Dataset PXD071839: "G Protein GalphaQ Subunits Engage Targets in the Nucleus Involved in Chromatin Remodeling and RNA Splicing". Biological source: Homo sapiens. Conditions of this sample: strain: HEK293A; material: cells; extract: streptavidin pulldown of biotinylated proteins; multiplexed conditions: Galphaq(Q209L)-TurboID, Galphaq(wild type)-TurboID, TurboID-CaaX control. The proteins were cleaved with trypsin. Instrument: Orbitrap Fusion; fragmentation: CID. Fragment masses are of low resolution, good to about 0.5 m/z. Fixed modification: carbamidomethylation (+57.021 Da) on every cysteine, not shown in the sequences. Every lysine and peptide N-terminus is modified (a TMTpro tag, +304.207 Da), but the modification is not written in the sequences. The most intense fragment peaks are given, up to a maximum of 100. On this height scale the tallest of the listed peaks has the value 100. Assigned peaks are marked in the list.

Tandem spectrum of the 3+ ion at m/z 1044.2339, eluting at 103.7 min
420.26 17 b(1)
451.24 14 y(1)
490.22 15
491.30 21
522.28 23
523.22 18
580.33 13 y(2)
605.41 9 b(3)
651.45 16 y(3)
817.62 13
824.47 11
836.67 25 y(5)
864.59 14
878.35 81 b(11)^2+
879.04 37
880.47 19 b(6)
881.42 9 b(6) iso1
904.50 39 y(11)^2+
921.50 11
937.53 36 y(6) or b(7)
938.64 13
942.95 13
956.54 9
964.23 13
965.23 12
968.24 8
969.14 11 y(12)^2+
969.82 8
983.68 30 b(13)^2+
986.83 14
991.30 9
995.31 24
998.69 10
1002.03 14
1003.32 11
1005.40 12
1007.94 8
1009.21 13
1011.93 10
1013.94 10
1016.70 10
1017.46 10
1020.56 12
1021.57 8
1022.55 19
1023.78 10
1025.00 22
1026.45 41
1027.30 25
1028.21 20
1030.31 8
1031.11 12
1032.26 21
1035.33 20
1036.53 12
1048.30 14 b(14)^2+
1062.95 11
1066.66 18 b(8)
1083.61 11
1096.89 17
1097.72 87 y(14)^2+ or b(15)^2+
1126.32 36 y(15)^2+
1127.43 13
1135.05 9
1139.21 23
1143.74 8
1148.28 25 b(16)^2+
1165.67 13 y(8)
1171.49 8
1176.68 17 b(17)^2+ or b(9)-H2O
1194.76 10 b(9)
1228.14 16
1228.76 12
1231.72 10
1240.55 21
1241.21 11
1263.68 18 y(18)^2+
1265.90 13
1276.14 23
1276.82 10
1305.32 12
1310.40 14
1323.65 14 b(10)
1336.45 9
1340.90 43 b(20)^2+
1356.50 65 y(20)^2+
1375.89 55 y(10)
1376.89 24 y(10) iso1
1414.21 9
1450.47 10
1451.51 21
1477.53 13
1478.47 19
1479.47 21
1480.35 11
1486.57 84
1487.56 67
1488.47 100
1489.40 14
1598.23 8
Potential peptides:
* DGQAGFGEQEKPLEVTGQAEK, 99%
Monoisotopic mass: 3129.6764 Da; Matched intensity: 38%; Protein: Protein unc-13 homolog B (UNC13B, O14795); Location: 305-325